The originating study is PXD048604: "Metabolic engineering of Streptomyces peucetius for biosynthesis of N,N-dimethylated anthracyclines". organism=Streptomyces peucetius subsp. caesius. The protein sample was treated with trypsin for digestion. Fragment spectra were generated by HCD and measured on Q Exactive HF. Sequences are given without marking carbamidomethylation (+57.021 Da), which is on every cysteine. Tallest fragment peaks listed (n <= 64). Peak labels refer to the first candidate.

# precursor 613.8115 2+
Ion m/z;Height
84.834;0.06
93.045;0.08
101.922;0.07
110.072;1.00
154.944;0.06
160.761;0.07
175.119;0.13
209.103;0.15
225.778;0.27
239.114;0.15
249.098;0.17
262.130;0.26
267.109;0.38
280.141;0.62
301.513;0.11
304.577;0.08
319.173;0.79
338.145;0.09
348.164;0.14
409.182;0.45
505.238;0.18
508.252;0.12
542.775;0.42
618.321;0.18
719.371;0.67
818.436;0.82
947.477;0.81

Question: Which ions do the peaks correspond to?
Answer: 110.072 (immonium H), 175.119 (y1+), 209.103 (int(AH)), 239.114 (int(HE-CO)), 249.098 (int(HE-H2O)), 262.130 (b3-H2O+), 267.109 (int(HE)), 280.141 (b3+), 319.173 (y3+), 338.145 (int(AHE)), 409.182 (b4+), 505.238 (y5+), 508.252 (b5+), 542.775 (y10++), 618.321 (y6+), 719.371 (y7+), 818.436 (y8+), 947.477 (y9+)

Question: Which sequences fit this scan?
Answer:
1. AAHEVTLADGSR, 0.99

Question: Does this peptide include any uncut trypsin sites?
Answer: No site was missed.

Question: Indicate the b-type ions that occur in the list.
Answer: b3, b4 and b5.

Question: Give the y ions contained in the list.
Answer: y1, y3, y5, y6, y7, y8, y9 and y10.